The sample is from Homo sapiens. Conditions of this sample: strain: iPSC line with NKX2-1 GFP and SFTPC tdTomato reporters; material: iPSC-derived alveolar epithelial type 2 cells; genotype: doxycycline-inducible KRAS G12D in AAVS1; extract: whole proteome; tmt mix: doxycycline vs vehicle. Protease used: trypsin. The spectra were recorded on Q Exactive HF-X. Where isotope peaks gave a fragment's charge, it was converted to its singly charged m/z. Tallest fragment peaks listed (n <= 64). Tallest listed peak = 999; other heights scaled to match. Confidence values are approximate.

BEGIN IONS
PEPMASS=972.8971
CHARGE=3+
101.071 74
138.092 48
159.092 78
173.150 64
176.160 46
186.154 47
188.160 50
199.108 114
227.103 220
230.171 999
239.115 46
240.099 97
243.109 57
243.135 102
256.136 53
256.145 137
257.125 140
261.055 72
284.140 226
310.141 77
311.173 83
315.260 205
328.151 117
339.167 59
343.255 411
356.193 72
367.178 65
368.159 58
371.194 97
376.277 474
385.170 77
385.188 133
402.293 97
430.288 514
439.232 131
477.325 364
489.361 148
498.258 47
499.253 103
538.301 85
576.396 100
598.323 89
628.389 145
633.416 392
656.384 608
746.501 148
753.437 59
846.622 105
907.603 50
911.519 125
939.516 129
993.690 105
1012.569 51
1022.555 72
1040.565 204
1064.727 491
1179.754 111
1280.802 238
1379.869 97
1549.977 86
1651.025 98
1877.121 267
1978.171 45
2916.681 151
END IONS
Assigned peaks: 159.092 immonium W, 199.108 internal TP, 227.103 internal PE, 230.171 tag ion, 256.145 internal PW-CO, 284.140 internal PW, 310.141 internal TPE-H2O, 315.260 a1, 328.151 internal TPE, 343.255 b1, 367.178 internal PWT-H2O, 376.277 y1, 385.170 internal PETG, 385.188 internal PWT, 402.293 a2, 430.288 b2, 489.361 y2, 498.258 internal PETGL, 628.389 a4, 656.384 b4, 753.437 b5, 846.622 y3, 911.519 a6, 939.516 b6, 993.690 y4, 1012.569 a7, 1022.555 b7-H2O, 1040.565 b7, 1064.727 y5, 1179.754 y6, 1280.802 y7, 1379.869 y8, 1549.977 y10, 1651.025 y11, 1877.121 y13, 1978.171 y14, 2916.681 precursor
Rank 1: [+229.1629]-LSPEPWTPETGLVTDAFK[+229.1629]LK[+229.1629] (99%)
Modified residues: a TMT 6/10/11-plex tag on the N-terminus, a TMT 6/10/11-plex tag on K18 and a TMT 6/10/11-plex tag on K20
Explained intensity: 73%
Cleavages seen: 16 of 19
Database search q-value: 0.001
Precursor neutral mass: 2915.669 Da